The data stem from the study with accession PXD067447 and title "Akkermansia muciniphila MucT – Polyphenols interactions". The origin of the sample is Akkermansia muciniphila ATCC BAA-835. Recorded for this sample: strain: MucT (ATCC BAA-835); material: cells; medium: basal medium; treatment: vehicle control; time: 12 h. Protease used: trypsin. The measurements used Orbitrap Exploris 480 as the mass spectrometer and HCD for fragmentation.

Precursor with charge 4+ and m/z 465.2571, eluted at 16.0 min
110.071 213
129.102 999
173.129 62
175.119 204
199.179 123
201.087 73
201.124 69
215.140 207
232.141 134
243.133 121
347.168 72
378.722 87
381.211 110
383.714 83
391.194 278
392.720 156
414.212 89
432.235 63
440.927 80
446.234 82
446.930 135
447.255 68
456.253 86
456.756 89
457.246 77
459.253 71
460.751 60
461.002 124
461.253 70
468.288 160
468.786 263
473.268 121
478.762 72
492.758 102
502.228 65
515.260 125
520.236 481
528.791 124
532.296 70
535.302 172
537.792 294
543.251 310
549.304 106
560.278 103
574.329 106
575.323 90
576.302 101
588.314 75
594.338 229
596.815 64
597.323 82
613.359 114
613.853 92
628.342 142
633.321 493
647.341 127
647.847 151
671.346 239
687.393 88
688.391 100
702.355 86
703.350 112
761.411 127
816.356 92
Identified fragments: 175.119 = y1, 201.087 = EA internal, 215.140 = IE-CO internal, 243.133 = IE internal, 381.211 = y6++, 383.714 = b6-H2O++, 391.194 = y3, 392.720 = b6++, 414.212 = b3, 446.930 = b11+++, 457.246 = b7++, 460.751 = prec-H2O++++, 461.002 = prec-NH3++++, 461.253 = prec-NH3++++ 13C, 473.268 = y8++, 492.758 = b8++, 502.228 = y4-H2O, 515.260 = a4, 520.236 = y4, 528.791 = y9-H2O++, 537.792 = y9++, 543.251 = b4, 549.304 = b9++, 594.338 = y10++, 633.321 = y5, 671.346 = b5, 761.411 = y6
Proposed peptide: REQEKIEALKLESER
Est. probability: 99%
Other candidates: none
Modified residues: none
Chemical formula: C78H136N24O28
Calculated mass: 1856.9956 Da
Precursor error: +2.0 ppm
Explained intensity: 49%
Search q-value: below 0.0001
Protein match: Chaperone protein ClpB (clpB, B2UQD4)
Taxon: Akkermansia muciniphila
Precursor neutral mass: 1856.999 Da